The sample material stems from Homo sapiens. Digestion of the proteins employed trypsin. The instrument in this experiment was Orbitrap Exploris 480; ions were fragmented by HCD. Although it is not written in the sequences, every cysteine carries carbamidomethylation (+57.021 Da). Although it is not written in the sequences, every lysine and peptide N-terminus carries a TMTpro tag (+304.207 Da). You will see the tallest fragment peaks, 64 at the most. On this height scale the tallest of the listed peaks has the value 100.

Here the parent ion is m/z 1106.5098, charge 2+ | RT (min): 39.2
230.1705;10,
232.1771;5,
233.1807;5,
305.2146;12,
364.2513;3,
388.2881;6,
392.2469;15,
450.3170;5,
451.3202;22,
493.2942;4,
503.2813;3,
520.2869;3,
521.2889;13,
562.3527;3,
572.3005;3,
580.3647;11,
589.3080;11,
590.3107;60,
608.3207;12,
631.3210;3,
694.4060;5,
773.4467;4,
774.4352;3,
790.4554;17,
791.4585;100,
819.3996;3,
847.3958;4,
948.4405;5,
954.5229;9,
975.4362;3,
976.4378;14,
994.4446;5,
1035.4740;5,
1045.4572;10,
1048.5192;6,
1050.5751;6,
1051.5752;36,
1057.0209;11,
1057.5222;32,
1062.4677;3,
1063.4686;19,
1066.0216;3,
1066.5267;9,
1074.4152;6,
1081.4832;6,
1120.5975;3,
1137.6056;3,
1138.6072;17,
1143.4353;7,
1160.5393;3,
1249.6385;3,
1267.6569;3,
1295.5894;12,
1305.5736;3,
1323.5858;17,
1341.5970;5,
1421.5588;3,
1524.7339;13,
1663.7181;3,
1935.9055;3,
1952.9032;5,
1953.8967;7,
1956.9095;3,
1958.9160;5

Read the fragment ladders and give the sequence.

The precursor has m/z 1106.5098 and charge 2+, which gives a neutral mass of 2211.005 Da.

y series from the C-terminal end, starting value H2O + H+ (19.018):
y1 451.3202: +432.3024 = K(+304.21)
y2 580.3647: +129.0445 = E
y3 694.4060: +114.0413 = N
y4 791.4585: +97.0525 = P
y5 954.5229: +163.0644 = Y
y6 1051.5752: +97.0523 = P
y7 1138.6072: +87.0320 = S
y8 1267.6569: +129.0497 = E
y10 1524.7339: +257.0770 = perhaps C(+57.02) + P (order unknown)
Subtracting the last y ion from MH+: 687.28 = unidentified residues

For the b series, read from the N-terminus and start from a proton (1.007):
b1 392.2469: +391.2396 = S with the terminal +304.21
b2 521.2889: +129.0420 = E
b(n) 1074.4152: +553.1263 = unidentified residues
b(n) 1421.5588: +347.1436 = unidentified residues

Across the two ladders, b 521.2889 to the complement of y 1524.7339: 167.00 = S(+79.97)

That gives SES(+79.97)[257.0770]ESPYPNEK; these steps do not settle the rest.

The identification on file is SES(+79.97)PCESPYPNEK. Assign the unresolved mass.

Gap 257.0770 -> PC(+57.02) (257.083)
The whole peptide comes to 2211.005 Da, against 2211.005 measured.

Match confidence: 0.99
Explained peaks: 305.21 intact tag | 364.25 a1 | 392.25 b1 | 451.32 y1 | 493.29 a2 | 503.28 b2-18 | 521.29 b2 | 562.35 y2-18 | 580.36 y2 | 590.31 b3-98 | 694.41 y3 | 773.45 y4-18 | 774.44 y4-17 | 791.46 y4 | 847.40 b5-98 | 954.52 y5 | 976.44 b6-98 | 1051.58 y6 | 1057.52 precursor-98^2 | 1063.47 b7-98 | 1074.42 b6 | 1120.60 y7-18 | 1138.61 y7 | 1143.44 b7-18 | 1249.64 y8-18 | 1267.66 y8 | 1323.59 b9-98 | 1421.56 b9 | 1524.73 y10 | 1663.72 b12-98